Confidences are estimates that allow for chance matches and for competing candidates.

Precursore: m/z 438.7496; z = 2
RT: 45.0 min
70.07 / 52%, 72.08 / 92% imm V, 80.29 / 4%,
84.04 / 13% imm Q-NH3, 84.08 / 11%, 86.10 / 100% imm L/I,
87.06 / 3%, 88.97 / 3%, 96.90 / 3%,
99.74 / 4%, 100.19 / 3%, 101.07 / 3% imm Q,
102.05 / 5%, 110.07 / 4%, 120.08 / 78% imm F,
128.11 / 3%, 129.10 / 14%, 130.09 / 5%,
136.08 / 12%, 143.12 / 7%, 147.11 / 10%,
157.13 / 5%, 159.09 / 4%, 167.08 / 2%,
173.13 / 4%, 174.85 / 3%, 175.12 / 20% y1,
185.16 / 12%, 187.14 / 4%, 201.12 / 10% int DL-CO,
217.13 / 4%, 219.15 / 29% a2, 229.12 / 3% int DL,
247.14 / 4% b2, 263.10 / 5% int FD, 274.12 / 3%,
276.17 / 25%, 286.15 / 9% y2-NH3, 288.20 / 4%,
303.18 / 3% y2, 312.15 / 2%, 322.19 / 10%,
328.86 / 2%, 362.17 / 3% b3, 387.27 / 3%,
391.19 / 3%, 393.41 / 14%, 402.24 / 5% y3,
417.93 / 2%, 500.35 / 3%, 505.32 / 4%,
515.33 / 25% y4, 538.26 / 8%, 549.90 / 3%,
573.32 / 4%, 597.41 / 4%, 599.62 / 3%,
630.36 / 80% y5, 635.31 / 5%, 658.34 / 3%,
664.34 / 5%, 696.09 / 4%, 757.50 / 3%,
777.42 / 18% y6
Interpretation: VFDLVQR
Probability: 99%
Mods: none | Formula: C40H65N11O11 | Theoretical neutral mass: 875.4865 Da | Mass error: -2.1 ppm | Intensity explained: 63% | Bonds covered: 6 of 6 | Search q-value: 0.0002 | Precursor neutral mass: 875.485 Da | Residues the ladder does not order: none

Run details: Material from Schistosoma mansoni was analysed. The sample: material: esophageal fragment of adult worm; time: adult, 45 days after mouse infection. The protease used was trypsin. Measured on Q Exactive HF.